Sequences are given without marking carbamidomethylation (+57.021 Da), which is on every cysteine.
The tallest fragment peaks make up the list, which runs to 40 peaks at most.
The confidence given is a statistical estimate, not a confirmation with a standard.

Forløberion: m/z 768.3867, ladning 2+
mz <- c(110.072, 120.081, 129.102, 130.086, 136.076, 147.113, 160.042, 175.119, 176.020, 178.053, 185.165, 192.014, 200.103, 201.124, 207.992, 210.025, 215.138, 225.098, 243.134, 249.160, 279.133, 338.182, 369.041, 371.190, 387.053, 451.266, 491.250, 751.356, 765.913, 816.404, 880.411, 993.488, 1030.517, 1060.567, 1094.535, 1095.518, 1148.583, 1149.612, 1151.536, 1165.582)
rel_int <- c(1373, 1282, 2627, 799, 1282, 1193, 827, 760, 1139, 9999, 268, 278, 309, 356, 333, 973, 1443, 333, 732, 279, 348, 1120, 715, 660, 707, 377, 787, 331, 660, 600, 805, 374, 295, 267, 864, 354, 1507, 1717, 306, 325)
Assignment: LEQATIEM(+15.99)LGTADK
Match confidence: 0.99
Modified residues: oxidation on M8 | Monoisotopic mass: 1534.7549 Da | Mass error: +2.6 ppm | Share of listed intensity explained: 29% | Cleavages seen: 8 of 13 | Precursor neutral mass: 1534.759 Da
Marked peaks:
y1+ +K 147.113
y5+ 491.250
y7+ +M(+15.99)L 751.356
y8+ +E 880.411
y9+ +I 993.488
y10+ +T 1094.535
y11+ +A 1165.582
b2+ +LE 243.134
b3+ +Q 371.190
y1-H2O+ 129.102
y1-NH3+ 130.086
y8-CH4SO+ 816.404
a2+ 215.138

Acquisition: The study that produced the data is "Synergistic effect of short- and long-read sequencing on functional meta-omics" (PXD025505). The study compares short-read, long-read and hybrid metagenomic assemblies for gene and protein prediction. For one human fecal sample from a healthy volunteer, metatranscriptomic and metaproteomic data were used to check the metagenome-based protein predictions. The single metaproteomic run is searched against the predicted protein databases. Sample details: organism: human gut metagenome; material: feces; clinical group: healthy; extract: protein fraction from sequential DNA/RNA/protein extraction, in-gel tryptic digest. Proteolytic enzyme: trypsin. Acquisition was done on Q Exactive HF.